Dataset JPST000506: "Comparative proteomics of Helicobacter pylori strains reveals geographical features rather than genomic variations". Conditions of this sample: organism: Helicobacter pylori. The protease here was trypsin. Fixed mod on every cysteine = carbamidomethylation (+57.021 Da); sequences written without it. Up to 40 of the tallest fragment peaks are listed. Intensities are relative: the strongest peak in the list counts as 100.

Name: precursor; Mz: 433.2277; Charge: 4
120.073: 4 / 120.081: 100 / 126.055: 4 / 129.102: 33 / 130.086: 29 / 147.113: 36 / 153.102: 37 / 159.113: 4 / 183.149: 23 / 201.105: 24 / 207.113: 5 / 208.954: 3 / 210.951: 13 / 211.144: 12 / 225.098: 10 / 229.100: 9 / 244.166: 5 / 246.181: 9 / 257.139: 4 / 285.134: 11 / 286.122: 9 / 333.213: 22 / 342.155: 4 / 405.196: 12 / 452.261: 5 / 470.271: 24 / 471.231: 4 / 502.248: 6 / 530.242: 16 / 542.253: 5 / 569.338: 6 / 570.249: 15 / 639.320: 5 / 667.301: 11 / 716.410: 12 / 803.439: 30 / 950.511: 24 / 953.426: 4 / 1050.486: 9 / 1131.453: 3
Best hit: IPPMGFHFSFVHSVK (99%)
Mass error: +0.4 ppm; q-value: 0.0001; Precursor neutral mass: 1728.882 Da
Peaks accounted for: 120.081 imm(F); 147.113 y1; 129.102 y1-H2O; 803.439 y7; 130.086 y1-NH3; 470.271 y4; 950.511 y8; 201.105 int(PM-CO); 183.149 a2; 333.213 y3; 530.242 int(PPMGF); 570.249 int(PMGFH); 716.410 y6; 211.144 b2; 667.301 int(PPMGFH); 285.134 int(FH); 225.098 int(HS); 229.100 int(PM); 286.122 int(PMG); 246.181 y2; 569.338 y5; 452.261 y4-H2O; 257.139 int(FH-CO); 471.231 int(SFVH); 342.155 int(GFH)